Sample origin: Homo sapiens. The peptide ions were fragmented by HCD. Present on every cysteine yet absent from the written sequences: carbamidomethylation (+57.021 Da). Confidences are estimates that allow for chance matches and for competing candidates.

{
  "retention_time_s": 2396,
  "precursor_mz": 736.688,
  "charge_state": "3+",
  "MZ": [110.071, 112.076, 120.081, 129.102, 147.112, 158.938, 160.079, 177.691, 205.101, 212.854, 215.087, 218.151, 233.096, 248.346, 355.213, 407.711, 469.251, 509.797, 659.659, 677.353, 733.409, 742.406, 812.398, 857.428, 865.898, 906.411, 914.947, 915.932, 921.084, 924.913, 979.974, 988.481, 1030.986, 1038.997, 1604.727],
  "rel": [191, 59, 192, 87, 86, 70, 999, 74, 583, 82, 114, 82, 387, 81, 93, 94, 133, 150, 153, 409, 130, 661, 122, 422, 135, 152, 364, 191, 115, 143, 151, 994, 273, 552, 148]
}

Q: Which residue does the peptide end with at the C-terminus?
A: K, that is, lysine.

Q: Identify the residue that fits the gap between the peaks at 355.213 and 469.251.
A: The spacing of 114.038 matches asparagine (N), whose residue mass is 114.043.

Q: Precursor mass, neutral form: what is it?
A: 2207.042 Da = 3 × (m/z − 1.00728).

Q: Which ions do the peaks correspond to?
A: 147.112: y1+ +K; 218.151: y2+ +A; 355.213: y3+ +H; 469.251: y4+ +N; 677.353: y6+ +AH; 407.711: y7++ +H; 742.406: y13++; 857.428: y15++ +DD; 914.947: y16++ +D; 988.481: y17++ +F; 1038.997: y18++ +T; 233.096: b2+ +MT; 129.102: y1-H2O+; 979.974: y17-NH3++; 215.087: b2-H2O+; 205.101: a2+; 110.071: immonium H; 120.081: immonium F

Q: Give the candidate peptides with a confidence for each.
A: MTFDDDIRVPFGHAHNHAK, 99%